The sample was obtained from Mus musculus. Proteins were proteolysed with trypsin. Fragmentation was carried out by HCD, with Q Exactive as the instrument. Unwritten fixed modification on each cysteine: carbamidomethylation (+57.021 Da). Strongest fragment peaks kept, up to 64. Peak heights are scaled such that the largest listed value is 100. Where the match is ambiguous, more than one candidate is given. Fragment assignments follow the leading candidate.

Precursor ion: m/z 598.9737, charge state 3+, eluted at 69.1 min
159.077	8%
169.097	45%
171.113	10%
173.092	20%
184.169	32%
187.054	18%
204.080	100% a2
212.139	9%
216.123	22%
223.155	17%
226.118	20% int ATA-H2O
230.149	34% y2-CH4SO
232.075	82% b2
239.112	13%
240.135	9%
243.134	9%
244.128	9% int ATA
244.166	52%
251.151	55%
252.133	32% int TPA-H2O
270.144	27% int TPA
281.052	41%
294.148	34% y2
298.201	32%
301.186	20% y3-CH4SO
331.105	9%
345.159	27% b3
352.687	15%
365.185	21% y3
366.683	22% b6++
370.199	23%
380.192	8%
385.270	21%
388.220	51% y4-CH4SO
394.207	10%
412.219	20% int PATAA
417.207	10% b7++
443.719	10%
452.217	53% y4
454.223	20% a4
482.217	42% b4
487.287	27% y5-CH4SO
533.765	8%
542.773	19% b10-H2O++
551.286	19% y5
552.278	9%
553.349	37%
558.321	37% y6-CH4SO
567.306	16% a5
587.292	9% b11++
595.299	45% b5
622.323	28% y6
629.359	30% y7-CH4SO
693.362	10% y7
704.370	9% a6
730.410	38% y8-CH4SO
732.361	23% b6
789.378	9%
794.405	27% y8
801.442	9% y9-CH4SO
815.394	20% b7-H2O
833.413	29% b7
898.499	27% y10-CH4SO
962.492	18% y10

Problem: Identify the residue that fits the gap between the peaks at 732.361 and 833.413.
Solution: That is a gap of 101.052, so it matches threonine (T) (residue mass 101.048).

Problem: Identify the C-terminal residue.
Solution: K, lysine.

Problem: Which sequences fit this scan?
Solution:
- CAIHLHTPATAAVSAM[+15.9949]K, firm, 99%